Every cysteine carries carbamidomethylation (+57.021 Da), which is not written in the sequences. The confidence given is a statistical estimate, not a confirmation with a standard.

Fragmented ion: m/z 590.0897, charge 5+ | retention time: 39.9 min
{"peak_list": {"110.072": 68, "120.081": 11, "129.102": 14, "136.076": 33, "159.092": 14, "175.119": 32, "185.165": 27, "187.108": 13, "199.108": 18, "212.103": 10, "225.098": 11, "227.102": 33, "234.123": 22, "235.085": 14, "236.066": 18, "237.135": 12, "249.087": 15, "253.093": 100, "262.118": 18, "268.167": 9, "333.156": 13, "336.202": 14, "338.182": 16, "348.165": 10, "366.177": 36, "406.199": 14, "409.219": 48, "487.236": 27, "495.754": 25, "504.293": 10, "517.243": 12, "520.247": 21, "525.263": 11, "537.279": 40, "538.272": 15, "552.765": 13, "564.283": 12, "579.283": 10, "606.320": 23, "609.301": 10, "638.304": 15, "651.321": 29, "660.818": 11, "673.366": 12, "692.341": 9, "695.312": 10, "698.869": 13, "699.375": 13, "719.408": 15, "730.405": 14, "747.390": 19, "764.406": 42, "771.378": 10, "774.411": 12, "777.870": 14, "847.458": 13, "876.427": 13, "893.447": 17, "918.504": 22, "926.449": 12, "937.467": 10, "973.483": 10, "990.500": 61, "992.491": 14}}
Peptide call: DHLTAATHWASM[Oxidation]DPAVVHPELNGAAYR
Match confidence: 0.90
Modified residues: oxidation on M12
Formula: C129H192N38O40S
Theoretical neutral mass: 2945.3879 Da
Explained intensity: 68%
Observed mass: 2945.412 Da
Labelled peaks:
m/z 110.072: imm H
m/z 136.076: imm Y
m/z 159.092: imm W
m/z 175.119: y1
m/z 199.108: internal PE-CO
m/z 225.098: a2
m/z 227.102: internal PE
m/z 235.085: b2-H2O
m/z 237.135: internal VH
m/z 253.093: b2
m/z 268.167: internal PAV
m/z 336.202: internal VVH
m/z 338.182: y2
m/z 348.165: b3-H2O
m/z 366.177: b3
m/z 409.219: y3
m/z 487.236: y9-NH3++
m/z 495.754: y9++
m/z 504.293: internal PAVVH
m/z 517.243: b9++
m/z 520.247: b5-H2O
m/z 537.279: y5
m/z 552.765: b10++
m/z 564.283: y10++
m/z 609.301: b6
m/z 651.321: y6
m/z 692.341: b7-H2O
m/z 698.869: y13++
m/z 699.375: y13++ iso1
m/z 747.390: y14++
m/z 764.406: y7
m/z 876.427: y8-NH3
m/z 893.447: y8
m/z 973.483: y9-NH3
m/z 990.500: y9

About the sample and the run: The specimen is from Homo sapiens. The protease here was trypsin. The spectra were recorded with HCD fragmentation.